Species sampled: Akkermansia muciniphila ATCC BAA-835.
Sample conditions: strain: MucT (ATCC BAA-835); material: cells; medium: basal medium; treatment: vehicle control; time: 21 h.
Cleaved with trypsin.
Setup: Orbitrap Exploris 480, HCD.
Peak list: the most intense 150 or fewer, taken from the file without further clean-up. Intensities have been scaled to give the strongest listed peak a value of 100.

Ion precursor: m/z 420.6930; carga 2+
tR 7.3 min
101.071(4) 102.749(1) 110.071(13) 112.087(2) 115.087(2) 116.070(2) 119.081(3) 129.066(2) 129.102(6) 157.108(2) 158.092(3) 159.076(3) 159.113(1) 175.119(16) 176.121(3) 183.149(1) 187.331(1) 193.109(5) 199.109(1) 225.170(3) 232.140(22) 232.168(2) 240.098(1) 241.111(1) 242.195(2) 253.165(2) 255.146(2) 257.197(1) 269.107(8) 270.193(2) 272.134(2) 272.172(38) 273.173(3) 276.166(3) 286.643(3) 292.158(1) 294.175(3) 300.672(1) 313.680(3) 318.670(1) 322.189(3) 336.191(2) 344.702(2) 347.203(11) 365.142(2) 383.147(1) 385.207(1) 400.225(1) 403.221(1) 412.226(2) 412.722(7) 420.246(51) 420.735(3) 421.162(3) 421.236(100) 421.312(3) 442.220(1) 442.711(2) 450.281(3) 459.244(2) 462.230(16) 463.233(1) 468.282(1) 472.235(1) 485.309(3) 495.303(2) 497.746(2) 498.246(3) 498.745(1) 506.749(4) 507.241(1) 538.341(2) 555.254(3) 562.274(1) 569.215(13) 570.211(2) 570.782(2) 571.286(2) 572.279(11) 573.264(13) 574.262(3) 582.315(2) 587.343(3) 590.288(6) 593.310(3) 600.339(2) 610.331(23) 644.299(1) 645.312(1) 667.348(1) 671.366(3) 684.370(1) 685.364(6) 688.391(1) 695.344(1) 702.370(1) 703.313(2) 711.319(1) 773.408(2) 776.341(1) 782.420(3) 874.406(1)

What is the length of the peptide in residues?
7 residues.

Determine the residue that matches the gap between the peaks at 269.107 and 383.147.
gap=114.040; residue=asparagine (N); residue mass=114.043

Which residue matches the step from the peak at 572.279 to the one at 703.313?
The spacing comes out at 131.034. That corresponds to methionine (M), residue mass 131.040.

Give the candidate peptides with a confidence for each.
HMNADPR, 98%

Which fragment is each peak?
110.071 is Imm-H; 112.087 is Imm-R-NH3; 157.108 is y1-H2O; 158.092 is y1-NH3; 175.119 is y1; 176.121 is y1 13C; 241.111 is a2; 255.146 is y2-NH3; 269.107 is b2; 272.172 is y2; 273.173 is y2 13C; 286.643 is y5^2; 365.142 is b3-H2O; 383.147 is b3; 555.254 is y5-NH3; 569.215 is b5; 572.279 is y5; 703.313 is y6
Looks chimeric with: RIPQDGR [z=2] - 232.140 is y2; 270.193 is b2; 495.303 is b4; 610.331 is b5; 667.348 is b6; 685.364 is y6